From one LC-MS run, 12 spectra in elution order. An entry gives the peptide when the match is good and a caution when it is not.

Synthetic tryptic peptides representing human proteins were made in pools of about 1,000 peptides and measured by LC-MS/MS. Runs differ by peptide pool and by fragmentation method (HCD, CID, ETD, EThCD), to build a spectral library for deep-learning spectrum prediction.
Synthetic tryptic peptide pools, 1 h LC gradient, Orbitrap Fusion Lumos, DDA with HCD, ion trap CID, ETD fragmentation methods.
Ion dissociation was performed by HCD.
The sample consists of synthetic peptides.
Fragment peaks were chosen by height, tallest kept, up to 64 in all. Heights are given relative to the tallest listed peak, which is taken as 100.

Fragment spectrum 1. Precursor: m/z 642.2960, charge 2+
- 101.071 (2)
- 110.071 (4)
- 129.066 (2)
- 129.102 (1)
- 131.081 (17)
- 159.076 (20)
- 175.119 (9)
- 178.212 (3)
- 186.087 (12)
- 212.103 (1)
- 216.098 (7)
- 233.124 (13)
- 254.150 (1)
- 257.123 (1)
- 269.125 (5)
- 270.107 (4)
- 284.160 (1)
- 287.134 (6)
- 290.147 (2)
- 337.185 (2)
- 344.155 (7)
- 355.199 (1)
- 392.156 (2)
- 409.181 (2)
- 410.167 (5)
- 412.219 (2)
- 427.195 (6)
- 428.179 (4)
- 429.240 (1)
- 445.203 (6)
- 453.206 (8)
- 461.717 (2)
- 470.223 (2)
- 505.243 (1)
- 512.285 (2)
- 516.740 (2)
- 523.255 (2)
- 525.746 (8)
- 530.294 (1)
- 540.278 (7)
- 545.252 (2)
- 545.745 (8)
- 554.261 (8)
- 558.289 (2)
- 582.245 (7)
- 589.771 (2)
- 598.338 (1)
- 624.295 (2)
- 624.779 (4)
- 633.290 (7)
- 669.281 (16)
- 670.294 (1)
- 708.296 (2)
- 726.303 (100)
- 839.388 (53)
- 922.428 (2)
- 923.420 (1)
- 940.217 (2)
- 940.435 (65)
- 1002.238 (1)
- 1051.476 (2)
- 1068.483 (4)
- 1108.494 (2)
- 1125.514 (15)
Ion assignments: immonium Q 101.071; int(AG) 129.066; a2 131.081; b2 159.076; y1 175.119; int(GQ) 186.087; b3 216.098; int(AGQ) 257.123; int(GQT-H2O) 269.125; int(GQT) 287.134; y2 290.147; b4 344.155; b5-H2O 427.195; b5-NH3 428.179; b5 445.203; y3 453.206; y8-H2O^2+ 461.717; y9-H2O^2+ 525.746; a6 530.294; b6-H2O 540.278; y10-H2O^2+ 554.261; b6 558.289; y4 582.245; y11-H2O^2+ 589.771; p-H2O^2+ 633.290; y5 669.281; y5 isotope 670.294; y6-H2O 708.296; y6 726.303; y7 839.388; y8-H2O 922.428; y8-NH3 923.420; y8 940.435; y9-NH3 1051.476; y9 1068.483; y10-NH3 1108.494; y10 1125.514
First choice: SAGQTLGSEYDR
Match probability: 99%
Also possible: -
PTMs: none
Precursor mass error: -1.2 ppm
Residues the ladder does not order: S1-A2

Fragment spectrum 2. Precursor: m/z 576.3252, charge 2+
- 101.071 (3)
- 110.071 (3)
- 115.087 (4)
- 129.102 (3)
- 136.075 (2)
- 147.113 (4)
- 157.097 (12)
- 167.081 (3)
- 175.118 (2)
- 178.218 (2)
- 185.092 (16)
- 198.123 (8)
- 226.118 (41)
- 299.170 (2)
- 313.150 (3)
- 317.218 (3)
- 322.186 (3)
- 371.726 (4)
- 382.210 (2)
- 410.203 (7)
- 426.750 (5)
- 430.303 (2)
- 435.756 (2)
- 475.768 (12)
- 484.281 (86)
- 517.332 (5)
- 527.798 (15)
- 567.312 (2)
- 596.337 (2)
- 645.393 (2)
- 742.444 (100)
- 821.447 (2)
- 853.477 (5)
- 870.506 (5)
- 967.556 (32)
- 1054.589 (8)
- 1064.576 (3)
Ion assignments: immonium Q 101.071; y1-H2O 129.102; y1 147.113; a2 157.097; b2-H2O 167.081; b2 185.092; int(PQ-CO) 198.123; int(PQ) 226.118; int(SPQ) 313.150; y3 317.218; y7^2+ 371.726; a4 382.210; b4 410.203; y8-H2O^2+ 426.750; y4 430.303; y8^2+ 435.756; y9-NH3^2+ 475.768; y9^2+ 484.281; y5 517.332; y10^2+ 527.798; int(PQSLGL) 596.337; y6 645.393; y7 742.444; y8-NH3 853.477; y8 870.506; y9 967.556; y10 1054.589
First choice: PSPQPQSLGLK
Match probability: 99%
Also possible: -
PTMs: none
Precursor mass error: +1.1 ppm
Residues the ladder does not order: G9-L10

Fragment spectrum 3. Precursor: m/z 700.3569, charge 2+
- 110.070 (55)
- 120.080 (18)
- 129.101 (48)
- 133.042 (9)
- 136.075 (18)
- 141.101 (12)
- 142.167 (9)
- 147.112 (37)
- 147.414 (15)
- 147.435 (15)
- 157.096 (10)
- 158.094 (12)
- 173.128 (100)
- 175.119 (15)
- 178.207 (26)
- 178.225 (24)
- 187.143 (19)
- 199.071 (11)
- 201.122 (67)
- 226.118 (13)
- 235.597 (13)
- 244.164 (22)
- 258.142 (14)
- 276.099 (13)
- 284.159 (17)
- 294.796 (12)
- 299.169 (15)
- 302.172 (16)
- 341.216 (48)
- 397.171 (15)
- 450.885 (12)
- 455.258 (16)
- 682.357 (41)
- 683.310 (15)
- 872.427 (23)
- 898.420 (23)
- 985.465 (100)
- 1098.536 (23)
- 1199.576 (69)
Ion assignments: y1-H2O 129.101; y1 147.112; a2 173.128; b2 201.122; y2 244.164; b3-H2O 284.159; b3 302.172; y3 341.216; y4 455.258; y8 898.420; y10 1098.536; y11 1199.576
First choice: TVTLSDVNDNPPK
Match probability: 99%
Also possible: -
PTMs: none
Precursor mass error: +0.1 ppm
Residues the ladder does not order: T1-V2, L4-S5, D6-D9

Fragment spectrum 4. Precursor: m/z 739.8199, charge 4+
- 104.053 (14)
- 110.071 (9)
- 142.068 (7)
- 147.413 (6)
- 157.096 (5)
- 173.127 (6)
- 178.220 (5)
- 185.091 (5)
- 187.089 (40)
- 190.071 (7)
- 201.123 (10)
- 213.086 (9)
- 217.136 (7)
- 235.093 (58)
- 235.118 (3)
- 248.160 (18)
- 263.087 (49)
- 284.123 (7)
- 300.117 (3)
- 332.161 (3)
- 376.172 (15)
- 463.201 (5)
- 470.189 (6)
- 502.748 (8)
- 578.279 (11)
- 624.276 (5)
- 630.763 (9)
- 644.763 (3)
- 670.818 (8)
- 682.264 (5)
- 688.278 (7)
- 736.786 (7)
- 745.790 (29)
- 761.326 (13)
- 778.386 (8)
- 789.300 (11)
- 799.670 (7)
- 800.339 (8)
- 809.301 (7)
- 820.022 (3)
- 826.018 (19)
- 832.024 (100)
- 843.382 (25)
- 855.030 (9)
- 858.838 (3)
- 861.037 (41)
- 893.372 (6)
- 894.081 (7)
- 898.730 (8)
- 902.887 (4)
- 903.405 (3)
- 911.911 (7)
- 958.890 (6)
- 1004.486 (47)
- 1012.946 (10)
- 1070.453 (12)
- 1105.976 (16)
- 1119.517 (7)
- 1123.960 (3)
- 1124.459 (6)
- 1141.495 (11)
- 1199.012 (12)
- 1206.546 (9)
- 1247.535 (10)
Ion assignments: immonium M 104.053; immonium H 110.071; a2 217.136; y2 248.160; int(SPD) 300.117; b3 332.161; y10^2+ 502.748; y6 578.279; y23^3+ 761.326; y8 778.386; y17^2+ 843.382; y18-H2O^2+ 902.887; y18-NH3^2+ 903.405; y18^2+ 911.911; y10 1004.486; y20^2+ 1012.946; y21^2+ 1070.453; y22^2+ 1105.976; y11 1119.517; b22-NH3^2+ 1123.960; b22-NH3^2+ isotope 1124.459; y23^2+ 1141.495; y12 1206.546
First choice: MLSPDQ(+0.98)AADSDHPSSAHSDPESLGGTDTK isolated at M+2
Match probability: 70%
Also possible: MLSPDQAADSDHPSSAHSDPESLGGTDTK isolated at M+3 (20%)
Either deamidation, or the instrument picked a heavier isotope.

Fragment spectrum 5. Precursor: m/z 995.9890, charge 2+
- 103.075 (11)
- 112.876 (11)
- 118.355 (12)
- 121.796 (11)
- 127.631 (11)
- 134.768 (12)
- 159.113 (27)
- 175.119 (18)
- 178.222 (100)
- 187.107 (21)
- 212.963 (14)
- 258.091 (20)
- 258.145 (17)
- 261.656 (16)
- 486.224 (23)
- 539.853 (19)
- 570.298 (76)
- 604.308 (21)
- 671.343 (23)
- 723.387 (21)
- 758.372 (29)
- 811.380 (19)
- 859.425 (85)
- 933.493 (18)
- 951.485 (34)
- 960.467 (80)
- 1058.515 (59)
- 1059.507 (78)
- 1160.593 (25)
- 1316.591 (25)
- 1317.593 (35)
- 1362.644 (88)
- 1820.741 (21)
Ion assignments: a2 159.113; b2 187.107; b3 258.145; y5 570.298; y6 671.343; y7 758.372; y8 859.425; y9 960.467; y11 1160.593; y13 1362.644
First choice: SVANSGLSDSLTTSTPRPSN
Match probability: 90%
Also possible: -
PTMs: none
Precursor mass error: +1.6 ppm
Residues the ladder does not order: S1-V2, N4-L7, S8-D9, S10-L11, P16-N20

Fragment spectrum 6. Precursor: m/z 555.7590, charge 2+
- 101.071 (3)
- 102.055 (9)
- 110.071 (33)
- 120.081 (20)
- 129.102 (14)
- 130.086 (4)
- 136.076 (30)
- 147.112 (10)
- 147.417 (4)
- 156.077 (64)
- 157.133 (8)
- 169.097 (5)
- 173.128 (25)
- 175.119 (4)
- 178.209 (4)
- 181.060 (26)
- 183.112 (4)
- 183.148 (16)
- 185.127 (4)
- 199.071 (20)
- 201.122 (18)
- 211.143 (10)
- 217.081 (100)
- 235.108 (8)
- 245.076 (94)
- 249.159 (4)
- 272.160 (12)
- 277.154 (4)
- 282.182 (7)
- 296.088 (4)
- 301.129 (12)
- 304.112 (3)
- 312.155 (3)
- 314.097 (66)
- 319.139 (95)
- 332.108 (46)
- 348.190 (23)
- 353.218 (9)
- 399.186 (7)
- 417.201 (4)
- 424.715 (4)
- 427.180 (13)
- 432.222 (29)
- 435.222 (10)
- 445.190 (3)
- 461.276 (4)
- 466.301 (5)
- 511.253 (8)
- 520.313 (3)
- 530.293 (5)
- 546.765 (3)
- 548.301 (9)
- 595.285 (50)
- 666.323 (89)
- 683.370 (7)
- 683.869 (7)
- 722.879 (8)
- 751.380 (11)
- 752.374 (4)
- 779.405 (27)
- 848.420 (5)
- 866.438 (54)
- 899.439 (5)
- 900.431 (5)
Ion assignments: immonium E 102.055; immonium H 110.071; immonium Y 136.076; y1 156.077; int(LA-CO) 157.133; int(SL-CO) 173.128; int(SL-H2O) 183.112; int(LA) 185.127; int(SL) 201.122; a2 217.081; int(AY) 235.108; b2 245.076; int(YI-CO) 249.159; int(SLA) 272.160; int(YI) 277.154; y2-H2O 301.129; a3 304.112; b3-H2O 314.097; y2 319.139; b3 332.108; int(LAY) 348.190; a4 417.201; y7-H2O^2+ 424.715; b4-H2O 427.180; y3 432.222; int(SLAY) 435.222; b4 445.190; int(LAYI) 461.276; int(AYIY) 511.253; y4 595.285; y5 666.323; y6 779.405; y7-H2O 848.420; y7 866.438
First choice: DESLAYIYH
Match probability: 99%
Also possible: -
PTMs: none
Precursor mass error: +0.5 ppm
Residues the ladder does not order: D1-E2

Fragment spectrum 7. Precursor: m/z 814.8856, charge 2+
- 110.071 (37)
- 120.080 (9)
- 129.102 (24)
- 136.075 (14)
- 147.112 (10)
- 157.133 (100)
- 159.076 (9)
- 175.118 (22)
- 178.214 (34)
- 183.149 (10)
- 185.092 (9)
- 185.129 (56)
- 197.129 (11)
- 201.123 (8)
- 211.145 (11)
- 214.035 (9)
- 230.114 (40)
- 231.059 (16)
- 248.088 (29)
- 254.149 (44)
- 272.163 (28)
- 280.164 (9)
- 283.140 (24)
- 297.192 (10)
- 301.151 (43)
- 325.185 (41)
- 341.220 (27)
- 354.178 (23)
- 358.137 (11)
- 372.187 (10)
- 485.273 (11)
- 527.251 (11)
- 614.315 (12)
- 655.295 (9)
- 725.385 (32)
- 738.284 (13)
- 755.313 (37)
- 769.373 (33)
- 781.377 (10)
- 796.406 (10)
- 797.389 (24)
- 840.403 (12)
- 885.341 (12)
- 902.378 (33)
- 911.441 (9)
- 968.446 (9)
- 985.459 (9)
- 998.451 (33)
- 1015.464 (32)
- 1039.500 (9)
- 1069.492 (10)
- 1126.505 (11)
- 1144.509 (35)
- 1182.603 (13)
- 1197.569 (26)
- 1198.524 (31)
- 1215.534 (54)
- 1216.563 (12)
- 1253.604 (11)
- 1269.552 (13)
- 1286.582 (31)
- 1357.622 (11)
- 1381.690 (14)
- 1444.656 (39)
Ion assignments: immonium H 110.071; immonium F 120.080; a2 157.133; int(SA) 159.076; b2 185.129; int(IS) 201.123; int(SAA) 230.114; y2-NH3 231.059; y2 248.088; b3-H2O 254.149; b3 272.163; int(SAAA) 301.151; b4-H2O 325.185; y3-H2O 358.137; b6 485.273; b7 614.315; y7-NH3 738.284; y7 755.313; y8-NH3 885.341; y8 902.378; y9-NH3 998.451; y9 1015.464; y10-H2O 1126.505; y10 1144.509; b12 1182.603; y11-NH3 1198.524; y11 1215.534; y12-NH3 1269.552; y12 1286.582; y13 1357.622; b14 1381.690; y14 1444.656
First choice: AISAAAEIFHGNAQND
Match probability: 99%
Also possible: -
PTMs: none
Precursor mass error: -1.5 ppm
Residues the ladder does not order: A1-I2, H10-N12, A13-Q14, N15-D16

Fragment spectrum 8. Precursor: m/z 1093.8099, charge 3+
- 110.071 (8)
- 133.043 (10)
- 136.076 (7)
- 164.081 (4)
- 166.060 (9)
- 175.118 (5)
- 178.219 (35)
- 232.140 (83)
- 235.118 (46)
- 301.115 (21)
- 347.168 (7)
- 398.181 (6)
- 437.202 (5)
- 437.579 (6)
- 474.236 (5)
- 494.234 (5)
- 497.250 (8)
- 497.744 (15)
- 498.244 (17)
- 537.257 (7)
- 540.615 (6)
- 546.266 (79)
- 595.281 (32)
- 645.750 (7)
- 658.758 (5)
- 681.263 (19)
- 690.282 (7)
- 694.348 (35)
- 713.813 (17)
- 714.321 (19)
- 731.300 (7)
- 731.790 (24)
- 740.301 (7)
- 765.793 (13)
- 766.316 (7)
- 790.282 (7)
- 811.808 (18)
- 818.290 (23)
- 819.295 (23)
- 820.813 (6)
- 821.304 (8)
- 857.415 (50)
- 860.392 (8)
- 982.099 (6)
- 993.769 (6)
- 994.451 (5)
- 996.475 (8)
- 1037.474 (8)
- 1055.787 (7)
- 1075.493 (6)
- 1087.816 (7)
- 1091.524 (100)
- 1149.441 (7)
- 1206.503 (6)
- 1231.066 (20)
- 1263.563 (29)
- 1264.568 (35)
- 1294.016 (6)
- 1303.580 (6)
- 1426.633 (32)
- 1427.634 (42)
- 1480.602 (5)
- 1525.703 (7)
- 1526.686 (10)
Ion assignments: immonium H 110.071; immonium C(cam) 133.043; immonium Y 136.076; y1 175.118; y2 232.140; int(HP) 235.118; b3 301.115; y3 347.168; int(HPY) 398.181; int(TC(+57.02)LV) 474.236; y4 494.234; int(PHYV) 497.250; y8^2+ 497.744; y8^2+ isotope 498.244; y9-H2O^2+ 537.257; y9^2+ 546.266; y5 595.281; b12-NH3^2+ 645.750; b13-NH3^2+ 681.263; y6 694.348; y12^2+ 713.813; y12^2+ isotope 714.321; b14-H2O^2+ 731.300; b14-NH3^2+ 731.790; b14^2+ 740.301; a7 790.282; b15-NH3^2+ 811.808; b7 818.290; b7 isotope 819.295; y7 857.415; y9 1091.524; b10 1149.441; y11 1263.563; y11 isotope 1264.568; y12 1426.633; y12 isotope 1427.634; y13 1525.703; y13 isotope 1526.686
First choice: N(+0.98)GQYGC(+57.02)HPYAGTATC(+57.02)LVYGDPHYVTFDGR isolated at M+2
Match probability: 85%
Also possible: -
PTMs: deamidation on N1, carbamidomethylation on C6 and carbamidomethylation on C15
Residues the ladder does not order: N1-Q3, Y4-H7, P8-A10, G11-T14, C15-L16, G19-D20

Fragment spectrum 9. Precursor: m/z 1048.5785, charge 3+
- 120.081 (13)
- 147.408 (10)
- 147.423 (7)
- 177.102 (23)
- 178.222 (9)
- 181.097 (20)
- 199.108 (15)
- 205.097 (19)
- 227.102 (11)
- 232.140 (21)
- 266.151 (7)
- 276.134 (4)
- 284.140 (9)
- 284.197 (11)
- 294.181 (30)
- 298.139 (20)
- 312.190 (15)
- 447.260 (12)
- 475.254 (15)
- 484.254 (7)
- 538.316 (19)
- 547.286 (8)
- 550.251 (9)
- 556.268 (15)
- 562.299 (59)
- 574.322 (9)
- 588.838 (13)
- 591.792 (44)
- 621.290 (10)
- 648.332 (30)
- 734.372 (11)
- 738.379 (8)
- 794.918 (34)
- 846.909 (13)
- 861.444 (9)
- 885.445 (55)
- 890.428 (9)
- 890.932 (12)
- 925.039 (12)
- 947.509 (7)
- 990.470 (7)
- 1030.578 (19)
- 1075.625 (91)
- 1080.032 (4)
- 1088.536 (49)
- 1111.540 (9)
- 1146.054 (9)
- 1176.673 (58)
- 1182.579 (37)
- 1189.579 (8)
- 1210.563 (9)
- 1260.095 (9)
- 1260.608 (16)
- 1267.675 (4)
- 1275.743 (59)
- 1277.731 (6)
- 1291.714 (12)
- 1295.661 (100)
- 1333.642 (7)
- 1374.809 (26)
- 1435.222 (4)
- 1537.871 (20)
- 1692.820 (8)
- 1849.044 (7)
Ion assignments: b2-H2O 177.102; int(PT-H2O) 181.097; int(PT) 199.108; int(PE) 227.102; b3 266.151; int(LPT-H2O) 294.181; int(PEA) 298.139; int(LPT) 312.190; int(PTIY) 475.254; y9^2+ 538.316; int(PPEPE) 550.251; b6 562.299; int(PTIYV) 574.322; y10^2+ 588.838; int(PPEPEA) 621.290; b9 885.445; y16^2+ 925.039; y9 1075.625; b11 1111.540; y10 1176.673; b12 1182.579; a13 1267.675; y11 1275.743; y23^2+ 1291.714; b13 1295.661; y12 1374.809; y13 1537.871; y16 1849.044
First choice: PPAPAQPPEPEALPTIYVVTPTYARLVQK
Match probability: 90%
Also possible: -
PTMs: none
Precursor mass error: +2.2 ppm
Residues the ladder does not order: P1-A3, P4-Q6, P7-E9, P10-E11, P14-I16, P21-K29

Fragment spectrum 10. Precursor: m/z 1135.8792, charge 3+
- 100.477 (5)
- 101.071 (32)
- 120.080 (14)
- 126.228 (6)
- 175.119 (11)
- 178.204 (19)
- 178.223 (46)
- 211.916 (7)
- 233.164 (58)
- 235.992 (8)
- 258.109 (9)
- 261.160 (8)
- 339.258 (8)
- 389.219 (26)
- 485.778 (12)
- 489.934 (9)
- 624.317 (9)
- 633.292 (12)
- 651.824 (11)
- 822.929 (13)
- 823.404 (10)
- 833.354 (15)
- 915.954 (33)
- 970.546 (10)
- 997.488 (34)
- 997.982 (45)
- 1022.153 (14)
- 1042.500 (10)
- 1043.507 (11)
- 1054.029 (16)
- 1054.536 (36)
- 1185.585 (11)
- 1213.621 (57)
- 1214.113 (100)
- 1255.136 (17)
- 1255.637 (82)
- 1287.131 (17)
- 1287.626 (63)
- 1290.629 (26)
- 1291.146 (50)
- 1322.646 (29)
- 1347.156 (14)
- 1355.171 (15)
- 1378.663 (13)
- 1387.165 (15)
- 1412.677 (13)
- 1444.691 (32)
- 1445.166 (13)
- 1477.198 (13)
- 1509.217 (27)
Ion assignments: immonium Q 101.071; immonium F 120.080; y1 175.119; a2 233.164; b2 261.160; b3 389.219; y8^2+ 485.778; b5 633.292; y14^2+ 822.929; b7 833.354; y16^2+ 915.954; y8 970.546; y17^2+ 997.488; y17^2+ isotope 997.982; y18^2+ 1054.029; y18^2+ isotope 1054.536; y21^2+ 1213.621; y21^2+ isotope 1214.113; y22-CH4SO^2+ 1255.136; y22^2+ 1287.131; y23^2+ 1322.646; y24-CH4SO^2+ 1355.171; y24-NH3^2+ 1378.663; y24^2+ 1387.165; b12 1412.677; y25^2+ 1444.691; y26-CH4SO^2+ 1477.198; y26^2+ 1509.217
First choice: FLQEDQ(+0.98)AM(+15.99)GVYLYGELMVSEDARQQQLAR
Match probability: 70%
Also possible: FLQEDQAM(+15.99)GVYLYGELMVSEDARQQQLAR isolated at M+1 (15%)

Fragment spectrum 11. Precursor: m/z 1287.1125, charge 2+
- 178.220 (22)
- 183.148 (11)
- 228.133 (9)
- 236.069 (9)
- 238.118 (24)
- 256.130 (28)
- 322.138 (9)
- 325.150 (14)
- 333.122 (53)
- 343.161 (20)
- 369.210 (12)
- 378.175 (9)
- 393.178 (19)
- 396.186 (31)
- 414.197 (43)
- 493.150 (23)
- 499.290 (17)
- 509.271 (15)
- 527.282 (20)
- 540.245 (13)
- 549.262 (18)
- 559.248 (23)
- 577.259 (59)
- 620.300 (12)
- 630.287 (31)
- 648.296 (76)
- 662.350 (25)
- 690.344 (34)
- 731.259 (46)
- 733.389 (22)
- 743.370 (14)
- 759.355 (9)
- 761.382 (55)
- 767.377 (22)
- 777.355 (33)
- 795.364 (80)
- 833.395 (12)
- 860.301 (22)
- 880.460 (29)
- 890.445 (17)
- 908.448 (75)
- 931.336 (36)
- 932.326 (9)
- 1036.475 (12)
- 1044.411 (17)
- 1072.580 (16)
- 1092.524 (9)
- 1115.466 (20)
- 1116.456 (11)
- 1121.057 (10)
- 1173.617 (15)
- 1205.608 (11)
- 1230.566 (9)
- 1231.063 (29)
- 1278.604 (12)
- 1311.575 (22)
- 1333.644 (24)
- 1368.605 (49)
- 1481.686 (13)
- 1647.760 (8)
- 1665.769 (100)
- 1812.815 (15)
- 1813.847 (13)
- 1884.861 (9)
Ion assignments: a2 183.148; y2 236.069; int(PGT-H2O) 238.118; int(PGT) 256.130; int(SAY) 322.138; y3 333.122; int(PGTS) 343.161; b4 369.210; int(SAYA) 393.178; int(PGTSA) 414.197; y4 493.150; a6 499.290; b6-H2O 509.271; b6 527.282; int(PGTSAY) 577.259; a7 662.350; b7 690.344; y6 731.259; a8 733.389; b8-H2O 743.370; b8 761.382; y16^2+ 833.395; y7 860.301; a9 880.460; b9-H2O 890.445; b9 908.448; y8 931.336; y8 isotope 932.326; y9 1044.411; b11 1092.524; y10 1115.466; y10 isotope 1116.456; b22^2+ 1121.057; b12 1205.608; y24^2+ 1230.566; p-NH3^2+ 1278.604; y12 1311.575; y13 1368.605; y14 1481.686; y16-H2O 1647.760; y16 1665.769; y17 1812.815; y17 isotope 1813.847
First choice: IPGTSAYAFPSLGPVALAEHTC(+57.02)PC(+57.02)G
Match probability: 99%
Also possible: -
PTMs: carbamidomethylation on C22 and carbamidomethylation on C24
Precursor mass error: +0.6 ppm
Residues the ladder does not order: P2-T4, S5-A6, P10-S11, P14-V15, H20-T21, C24-G25

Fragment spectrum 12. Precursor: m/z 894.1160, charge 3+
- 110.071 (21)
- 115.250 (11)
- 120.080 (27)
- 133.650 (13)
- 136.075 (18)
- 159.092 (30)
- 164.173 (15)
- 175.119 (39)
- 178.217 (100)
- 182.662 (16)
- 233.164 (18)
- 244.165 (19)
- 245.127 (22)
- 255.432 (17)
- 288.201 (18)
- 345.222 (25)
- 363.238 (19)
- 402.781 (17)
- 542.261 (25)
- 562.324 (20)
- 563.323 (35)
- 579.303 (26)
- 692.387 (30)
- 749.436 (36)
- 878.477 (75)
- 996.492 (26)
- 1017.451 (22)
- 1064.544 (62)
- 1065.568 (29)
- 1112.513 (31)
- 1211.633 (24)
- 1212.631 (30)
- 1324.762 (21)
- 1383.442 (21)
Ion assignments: immonium H 110.071; immonium F 120.080; immonium Y 136.075; immonium W 159.092; y1 175.119; int(PF) 245.127; y2 288.201; y3 345.222; y6 749.436; y7 878.477; y8 1064.544; b12 1112.513; y9 1211.633; y21^2+ 1212.631
First choice: GQAGVHAYPSGSPFLFWEQYLGLR
Match probability: 90%
Also possible: -
PTMs: none
Precursor mass error: +1.0 ppm
Residues the ladder does not order: G1-A3, G4-S12, P13-L15, Q19-L21